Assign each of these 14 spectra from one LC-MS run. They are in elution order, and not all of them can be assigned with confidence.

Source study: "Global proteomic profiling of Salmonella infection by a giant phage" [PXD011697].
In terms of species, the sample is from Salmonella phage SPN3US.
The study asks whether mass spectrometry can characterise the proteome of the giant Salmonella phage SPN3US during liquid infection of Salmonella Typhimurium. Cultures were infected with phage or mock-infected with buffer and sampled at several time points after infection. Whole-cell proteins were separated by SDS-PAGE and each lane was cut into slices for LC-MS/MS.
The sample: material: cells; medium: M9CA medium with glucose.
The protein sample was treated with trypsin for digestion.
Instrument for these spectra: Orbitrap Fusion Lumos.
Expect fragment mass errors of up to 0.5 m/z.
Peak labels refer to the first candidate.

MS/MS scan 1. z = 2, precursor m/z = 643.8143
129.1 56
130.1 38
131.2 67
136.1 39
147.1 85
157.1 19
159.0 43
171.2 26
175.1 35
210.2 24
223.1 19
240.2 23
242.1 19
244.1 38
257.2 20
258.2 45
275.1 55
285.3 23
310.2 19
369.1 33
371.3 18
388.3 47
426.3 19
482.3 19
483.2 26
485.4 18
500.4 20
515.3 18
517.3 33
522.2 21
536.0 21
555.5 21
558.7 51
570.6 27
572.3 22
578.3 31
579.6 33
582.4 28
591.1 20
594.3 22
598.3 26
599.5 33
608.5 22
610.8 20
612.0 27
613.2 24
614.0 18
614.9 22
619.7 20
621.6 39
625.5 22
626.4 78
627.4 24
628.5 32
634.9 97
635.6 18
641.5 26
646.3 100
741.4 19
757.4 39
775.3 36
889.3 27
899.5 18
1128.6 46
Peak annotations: 147.1 is y1; 275.1 is y2; 388.3 is y3; 517.3 is y4; 646.3 is y5; 775.3 is y6; 889.3 is y7; 1128.6 is y10; 608.5 is y11++; 159.0 is b2; 899.5 is b9; 129.1 is y1-H2O; 131.2 is a2; 257.2 is a4 or y2-H2O; 634.9 is precursor-H2O++
Candidate sequences:
- ASS[-18.0106]GLNEEEIQK 85%
Error: -0.7 ppm; Matched intensity: 36%

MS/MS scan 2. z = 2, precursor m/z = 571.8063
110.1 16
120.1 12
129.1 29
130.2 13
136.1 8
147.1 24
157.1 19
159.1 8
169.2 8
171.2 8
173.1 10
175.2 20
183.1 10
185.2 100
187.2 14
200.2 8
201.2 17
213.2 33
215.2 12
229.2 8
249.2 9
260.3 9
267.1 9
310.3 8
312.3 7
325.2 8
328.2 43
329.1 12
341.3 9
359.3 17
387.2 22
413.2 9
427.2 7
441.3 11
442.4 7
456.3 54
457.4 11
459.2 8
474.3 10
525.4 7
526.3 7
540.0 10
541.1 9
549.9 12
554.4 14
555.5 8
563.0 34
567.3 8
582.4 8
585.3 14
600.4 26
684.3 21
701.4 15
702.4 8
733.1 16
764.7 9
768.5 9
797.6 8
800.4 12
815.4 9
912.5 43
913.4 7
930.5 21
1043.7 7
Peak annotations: 147.1 is y1; 260.3 is y2; 600.4 is y5; 701.4 is y6; 1043.7 is y9; 215.2 is b2; 768.5 is b7; 129.1 is y1-H2O; 582.4 is y5-H2O; 684.3 is y6-NH3; 797.6 is y7-NH3; 312.3 is b3-NH3; 525.4 is b5-H2O; 526.3 is b5-NH3; 187.2 is a2; 563.0 is precursor-H2O++; 702.4 is y6 13C
Candidate sequences:
- VN[+0.9840]NLTPQDLK 98%
Error: +0.1 ppm; Matched intensity: 25%

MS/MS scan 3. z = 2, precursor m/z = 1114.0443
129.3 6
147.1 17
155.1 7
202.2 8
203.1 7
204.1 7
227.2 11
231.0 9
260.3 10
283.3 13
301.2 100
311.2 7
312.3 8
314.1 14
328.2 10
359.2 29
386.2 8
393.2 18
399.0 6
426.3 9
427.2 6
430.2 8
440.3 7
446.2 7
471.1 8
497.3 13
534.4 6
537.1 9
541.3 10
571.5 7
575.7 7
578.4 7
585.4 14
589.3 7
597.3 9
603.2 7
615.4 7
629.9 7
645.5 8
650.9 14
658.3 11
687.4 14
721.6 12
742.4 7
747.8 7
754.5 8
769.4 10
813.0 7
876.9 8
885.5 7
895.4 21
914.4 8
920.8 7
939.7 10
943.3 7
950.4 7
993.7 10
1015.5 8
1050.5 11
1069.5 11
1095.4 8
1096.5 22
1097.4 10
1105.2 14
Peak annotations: 147.1 is y1; 204.1 is y2; 301.2 is y3; 1069.5 is y9; 359.2 is b3; 430.2 is b4; 615.4 is b6; 446.2 is y4-H2O; 541.3 is b5-NH3; 597.3 is b6-H2O; 1105.2 is precursor-H2O++
Candidate sequences:
- VMQAQGSQLTNK[+57.0215]YAEGYPGK 65%

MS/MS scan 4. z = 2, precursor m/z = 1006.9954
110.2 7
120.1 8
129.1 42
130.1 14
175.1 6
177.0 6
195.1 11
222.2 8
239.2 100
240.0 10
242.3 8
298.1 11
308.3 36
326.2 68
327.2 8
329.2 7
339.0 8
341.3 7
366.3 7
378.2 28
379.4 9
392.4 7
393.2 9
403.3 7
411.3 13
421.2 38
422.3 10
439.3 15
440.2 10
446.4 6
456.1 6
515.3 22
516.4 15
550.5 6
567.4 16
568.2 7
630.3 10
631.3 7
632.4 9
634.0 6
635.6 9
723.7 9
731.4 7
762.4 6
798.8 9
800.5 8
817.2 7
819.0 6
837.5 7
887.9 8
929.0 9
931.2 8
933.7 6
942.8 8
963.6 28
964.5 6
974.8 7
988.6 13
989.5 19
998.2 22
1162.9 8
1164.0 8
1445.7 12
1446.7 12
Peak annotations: 378.2 is y3; 515.3 is y4; 630.3 is y5; 800.5 is y7; 1445.7 is y12; 723.7 is y12++; 239.2 is b2; 326.2 is b3; 439.3 is b4; 567.4 is b5; 964.5 is b8; 635.6 is b11++; 129.1 is y1-H2O; 222.2 is b2-NH3; 308.3 is b3-H2O; 421.2 is b4-H2O; 550.5 is b5-NH3; 298.1 is a3; 411.3 is a4; 110.2 is imm H; 120.1 is imm F; 379.4 is y3 13C; 422.3 is b4-H2O 13C; 568.2 is b5 13C; 1446.7 is y12 13C
Candidate sequences:
- THSLKPWNTFGIDHC[+57.0215]AK at M+1 99%
Matched intensity: 58%

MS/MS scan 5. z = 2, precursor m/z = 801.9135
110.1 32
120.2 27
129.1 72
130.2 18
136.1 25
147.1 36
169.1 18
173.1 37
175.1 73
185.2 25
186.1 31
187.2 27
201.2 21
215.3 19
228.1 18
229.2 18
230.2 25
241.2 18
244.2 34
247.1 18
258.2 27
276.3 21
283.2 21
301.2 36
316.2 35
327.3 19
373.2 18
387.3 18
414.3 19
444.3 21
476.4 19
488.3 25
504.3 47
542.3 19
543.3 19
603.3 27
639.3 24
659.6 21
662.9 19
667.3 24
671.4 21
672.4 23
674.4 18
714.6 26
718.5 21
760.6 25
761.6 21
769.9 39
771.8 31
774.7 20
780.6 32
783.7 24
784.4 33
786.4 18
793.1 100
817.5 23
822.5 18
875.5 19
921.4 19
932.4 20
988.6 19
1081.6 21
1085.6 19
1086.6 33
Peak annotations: 147.1 is y1; 276.3 is y2; 488.3 is y4; 603.3 is y5; 718.5 is y6; 817.5 is y7; 932.4 is y8; 186.1 is b2; 301.2 is b3; 414.3 is b4; 671.4 is b7; 786.4 is b8; 129.1 is y1-H2O; 258.2 is y2-H2O; 169.1 is b2-NH3; 283.2 is b3-H2O; 793.1 is precursor-H2O++
Candidate sequences:
- GKDLGSLDVN[+0.9840]DVIEK 98%
Error: -1.5 ppm; Matched intensity: 31%

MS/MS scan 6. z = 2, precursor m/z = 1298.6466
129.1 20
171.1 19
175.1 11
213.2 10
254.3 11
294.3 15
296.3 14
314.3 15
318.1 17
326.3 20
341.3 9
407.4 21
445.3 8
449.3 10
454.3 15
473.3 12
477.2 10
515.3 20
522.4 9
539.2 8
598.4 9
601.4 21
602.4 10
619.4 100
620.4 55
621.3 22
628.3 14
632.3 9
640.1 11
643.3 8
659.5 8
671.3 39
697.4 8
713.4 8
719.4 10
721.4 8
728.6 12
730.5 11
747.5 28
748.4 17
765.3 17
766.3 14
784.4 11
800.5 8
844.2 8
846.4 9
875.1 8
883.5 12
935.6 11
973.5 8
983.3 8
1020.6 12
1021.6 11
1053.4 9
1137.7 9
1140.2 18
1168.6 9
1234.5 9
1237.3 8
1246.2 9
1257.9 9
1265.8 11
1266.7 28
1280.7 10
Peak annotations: 294.3 is y2; 407.4 is y3; 522.4 is y4; 619.4 is y5; 747.5 is y6; 846.4 is y7; 1020.6 is y9; 730.5 is y12++; 844.2 is y14++; 171.1 is b2; 318.1 is b3; 875.1 is b15++; 129.1 is y1-H2O; 601.4 is y5-H2O; 721.4 is y12-H2O++; 973.5 is y16-H2O++; 602.4 is y5-H2O 13C; 748.4 is y6 13C
Candidate sequences:
- VAM[+15.9949]PSEYNKVEYFSSVKPDLFK at M+2 90%
- VAM[+15.9949]PSEYN[+0.9840]KVEYFSSVKPDLFK at M+1 5%
Matched intensity: 36%

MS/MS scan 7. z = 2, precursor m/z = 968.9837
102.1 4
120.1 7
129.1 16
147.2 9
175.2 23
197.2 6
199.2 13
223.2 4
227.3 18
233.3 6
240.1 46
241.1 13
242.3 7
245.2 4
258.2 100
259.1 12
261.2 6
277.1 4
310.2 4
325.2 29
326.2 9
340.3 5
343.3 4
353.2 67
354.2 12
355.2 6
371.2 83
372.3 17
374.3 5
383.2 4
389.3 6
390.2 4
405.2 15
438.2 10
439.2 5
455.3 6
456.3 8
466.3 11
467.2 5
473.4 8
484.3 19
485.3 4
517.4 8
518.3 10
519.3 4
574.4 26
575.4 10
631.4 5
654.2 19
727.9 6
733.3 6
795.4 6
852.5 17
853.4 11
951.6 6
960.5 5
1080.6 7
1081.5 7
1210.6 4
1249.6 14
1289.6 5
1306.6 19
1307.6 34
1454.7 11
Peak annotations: 175.2 is y1; 389.3 is y3; 574.4 is y4; 852.5 is y6; 1080.6 is y8; 1306.6 is y10; 654.2 is y10++; 258.2 is b2; 371.2 is b3; 484.3 is b4; 631.4 is b5; 1289.6 is y10-NH3; 240.1 is b2-H2O; 353.2 is b3-H2O; 466.3 is b4-H2O; 102.1 is a1; 343.3 is a3; 456.3 is a4; 120.1 is imm F; 372.3 is b3 13C; 485.3 is b4 13C; 575.4 is y4 13C; 853.4 is y6 13C
Candidate sequences:
- EQIIFPEIDYDK[+57.0215]VDR 70%

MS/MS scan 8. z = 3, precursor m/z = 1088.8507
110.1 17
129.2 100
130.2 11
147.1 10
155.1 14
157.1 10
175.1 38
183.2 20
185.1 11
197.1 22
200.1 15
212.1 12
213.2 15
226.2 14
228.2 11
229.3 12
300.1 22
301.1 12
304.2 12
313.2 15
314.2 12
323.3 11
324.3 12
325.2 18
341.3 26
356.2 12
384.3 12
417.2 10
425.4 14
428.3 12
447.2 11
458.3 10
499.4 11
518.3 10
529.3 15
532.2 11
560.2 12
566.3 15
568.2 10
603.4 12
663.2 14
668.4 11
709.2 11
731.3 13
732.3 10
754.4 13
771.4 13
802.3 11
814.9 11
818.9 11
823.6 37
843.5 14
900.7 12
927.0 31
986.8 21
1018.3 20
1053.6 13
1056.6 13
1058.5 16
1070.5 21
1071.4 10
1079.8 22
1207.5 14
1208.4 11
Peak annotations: 175.1 is y1; 304.2 is y2; 417.2 is y3; 603.4 is y4; 731.3 is y5; 802.3 is y6; 228.2 is b2; 341.3 is b3; 843.5 is b8; 754.4 is b14++; 818.9 is b15++; 157.1 is y1-H2O; 323.3 is b3-H2O; 324.3 is b3-NH3; 566.3 is b6-NH3; 200.1 is a2; 313.2 is a3; 110.1 is imm H
Candidate sequences:
- KVLAGNLFGEEDHPQYEQGMSEAQWIER at M+3 95%
Matched intensity: 26%

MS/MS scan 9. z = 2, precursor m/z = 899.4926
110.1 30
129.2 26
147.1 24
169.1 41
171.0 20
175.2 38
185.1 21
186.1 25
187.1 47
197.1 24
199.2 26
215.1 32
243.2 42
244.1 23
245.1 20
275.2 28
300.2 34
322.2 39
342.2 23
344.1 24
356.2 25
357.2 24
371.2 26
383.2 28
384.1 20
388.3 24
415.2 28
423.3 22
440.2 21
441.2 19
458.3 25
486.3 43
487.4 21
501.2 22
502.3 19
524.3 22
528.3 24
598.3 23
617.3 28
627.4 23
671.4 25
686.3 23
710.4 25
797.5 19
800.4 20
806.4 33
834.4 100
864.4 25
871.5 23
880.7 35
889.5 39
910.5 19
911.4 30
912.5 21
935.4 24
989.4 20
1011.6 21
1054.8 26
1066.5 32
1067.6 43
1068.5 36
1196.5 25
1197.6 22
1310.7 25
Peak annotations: 147.1 is y1; 275.2 is y3; 388.3 is y4; 501.2 is y5; 486.3 is y9++; 806.4 is y15++; 185.1 is b2; 322.2 is b3; 423.3 is b4; 524.3 is b5; 710.4 is b7; 129.2 is y1-H2O; 186.1 is y2-H2O; 371.2 is y4-NH3; 889.5 is precursor-H2O++; 110.1 is imm H
Candidate sequences:
- LAHTTSVDEVLELLAGK at M+2 99%
Matched intensity: 25%

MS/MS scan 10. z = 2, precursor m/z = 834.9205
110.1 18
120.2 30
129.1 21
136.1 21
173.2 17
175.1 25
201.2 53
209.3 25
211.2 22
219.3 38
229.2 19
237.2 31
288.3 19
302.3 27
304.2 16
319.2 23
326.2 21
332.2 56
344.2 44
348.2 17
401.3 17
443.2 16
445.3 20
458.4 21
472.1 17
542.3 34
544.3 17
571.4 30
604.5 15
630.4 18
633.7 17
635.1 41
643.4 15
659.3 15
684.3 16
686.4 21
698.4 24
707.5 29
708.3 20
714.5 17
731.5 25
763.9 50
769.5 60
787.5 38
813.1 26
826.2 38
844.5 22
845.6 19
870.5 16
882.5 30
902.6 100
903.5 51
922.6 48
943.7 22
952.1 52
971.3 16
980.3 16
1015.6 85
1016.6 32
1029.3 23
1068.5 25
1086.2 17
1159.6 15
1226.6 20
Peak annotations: 542.3 is y4; 698.4 is y6; 769.5 is y7; 882.5 is y8; 1068.5 is y9; 1226.6 is y11; 229.2 is b2; 344.2 is b3; 443.2 is b4; 787.5 is b7; 304.2 is y2-H2O; 211.2 is b2-H2O; 326.2 is b3-H2O; 201.2 is a2; 826.2 is precursor-H2O++; 120.2 is imm F; 136.1 is imm Y
Candidate sequences:
- [+42.0106]-SVDVGTWIAGVGYRF 85%
Error: -2.6 ppm; Matched intensity: 28%

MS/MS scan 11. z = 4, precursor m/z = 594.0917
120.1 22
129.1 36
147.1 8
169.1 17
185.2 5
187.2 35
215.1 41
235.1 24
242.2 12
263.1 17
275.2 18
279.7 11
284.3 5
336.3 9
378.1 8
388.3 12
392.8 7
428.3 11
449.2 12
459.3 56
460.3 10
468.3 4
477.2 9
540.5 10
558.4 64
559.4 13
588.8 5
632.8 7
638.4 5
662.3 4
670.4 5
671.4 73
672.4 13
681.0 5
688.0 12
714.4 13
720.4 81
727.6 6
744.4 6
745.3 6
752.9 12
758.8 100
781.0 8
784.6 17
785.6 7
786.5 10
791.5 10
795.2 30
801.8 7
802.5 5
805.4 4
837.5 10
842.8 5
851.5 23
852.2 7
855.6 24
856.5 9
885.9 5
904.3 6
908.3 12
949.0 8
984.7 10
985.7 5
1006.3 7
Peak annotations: no ion series assigned
Candidate sequences: unidentified

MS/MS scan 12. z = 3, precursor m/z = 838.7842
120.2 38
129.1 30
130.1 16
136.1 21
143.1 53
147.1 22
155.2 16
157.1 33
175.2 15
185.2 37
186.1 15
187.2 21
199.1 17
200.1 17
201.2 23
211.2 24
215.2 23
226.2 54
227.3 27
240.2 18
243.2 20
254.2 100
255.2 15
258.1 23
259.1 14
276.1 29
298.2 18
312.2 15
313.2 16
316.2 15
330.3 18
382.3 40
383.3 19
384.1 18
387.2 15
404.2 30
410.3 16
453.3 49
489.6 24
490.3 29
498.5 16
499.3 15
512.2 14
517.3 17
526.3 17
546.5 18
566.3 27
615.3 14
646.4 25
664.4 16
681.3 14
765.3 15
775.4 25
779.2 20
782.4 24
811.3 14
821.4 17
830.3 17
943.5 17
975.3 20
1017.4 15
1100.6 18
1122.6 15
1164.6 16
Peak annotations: 147.1 is y1; 276.1 is y2; 404.2 is y3; 517.3 is y4; 646.4 is y5; 775.4 is y6; 1017.4 is y8; 1164.6 is y9; 975.3 is y16++; 254.2 is b2; 382.3 is b3; 453.3 is b4; 566.3 is b5; 681.3 is b6; 782.4 is b7; 129.1 is y1-H2O; 258.1 is y2-H2O; 664.4 is b6-NH3; 546.5 is b10-H2O++; 226.2 is a2
Candidate sequences:
- [+26.0157]-VQQAIDTITLLQM[+15.9949]EIEELKEK 90%
Error: +0.4 ppm; Matched intensity: 40%

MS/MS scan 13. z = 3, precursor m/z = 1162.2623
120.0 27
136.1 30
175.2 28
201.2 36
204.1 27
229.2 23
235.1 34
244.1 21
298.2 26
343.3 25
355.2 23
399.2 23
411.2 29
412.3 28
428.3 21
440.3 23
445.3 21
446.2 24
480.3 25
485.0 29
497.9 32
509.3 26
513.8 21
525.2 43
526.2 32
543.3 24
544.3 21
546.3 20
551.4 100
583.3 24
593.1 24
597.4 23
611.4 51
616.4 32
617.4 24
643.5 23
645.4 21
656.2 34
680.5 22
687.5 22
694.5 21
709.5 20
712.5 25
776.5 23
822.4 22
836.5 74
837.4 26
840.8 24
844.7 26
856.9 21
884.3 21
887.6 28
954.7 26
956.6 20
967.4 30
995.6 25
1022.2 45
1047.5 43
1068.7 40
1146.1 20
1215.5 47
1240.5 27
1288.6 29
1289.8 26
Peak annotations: 204.1 is y2; 551.4 is y5; 680.5 is y6; 836.5 is y8; 967.4 is y9; 1068.7 is y10; 1215.5 is y11; 229.2 is b2; 543.3 is b5; 656.2 is b6; 1022.2 is b18++; 411.2 is b4-H2O; 525.2 is b5-H2O; 201.2 is a2; 1288.6 is a12; 120.0 is imm F; 837.4 is y8 13C
Candidate sequences:
- LDLSNIADTEEDRDTLLQLLFTMGVEPHIGK at M+1 90%
Matched intensity: 35%

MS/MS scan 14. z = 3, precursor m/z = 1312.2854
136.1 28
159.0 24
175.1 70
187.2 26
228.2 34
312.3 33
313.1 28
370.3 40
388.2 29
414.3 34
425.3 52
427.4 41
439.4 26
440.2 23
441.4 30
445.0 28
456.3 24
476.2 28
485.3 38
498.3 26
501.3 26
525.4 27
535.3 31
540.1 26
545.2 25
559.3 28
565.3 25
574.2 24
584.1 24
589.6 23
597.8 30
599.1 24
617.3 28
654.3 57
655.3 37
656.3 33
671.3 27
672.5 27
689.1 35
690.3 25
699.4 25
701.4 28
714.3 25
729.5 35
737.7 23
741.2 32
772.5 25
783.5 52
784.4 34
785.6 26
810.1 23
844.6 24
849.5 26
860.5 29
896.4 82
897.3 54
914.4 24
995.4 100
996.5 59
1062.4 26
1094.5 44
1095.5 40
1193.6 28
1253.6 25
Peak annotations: 175.1 is y1; 312.3 is y2; 425.3 is y3; 540.1 is y4; 654.3 is y5; 783.5 is y6; 896.4 is y7; 995.4 is y8; 498.3 is y8++; 1094.5 is y9; 1193.6 is y10; 1062.4 is y20++; 187.2 is b2; 388.2 is b4; 689.1 is b7; 501.3 is b5-H2O; 671.3 is b7-H2O; 159.0 is a2; 897.3 is y7 13C; 996.5 is y8 13C
Candidate sequences:
- SVNSMGLGMM[+15.9949]GGGSLDDALGELETGSADAVVVLENDLHR at M+2 65%
- SVNSMGLGM[+15.9949]MGGGSLDDALGELETGSADAVVVLENDLHR at M+2 20%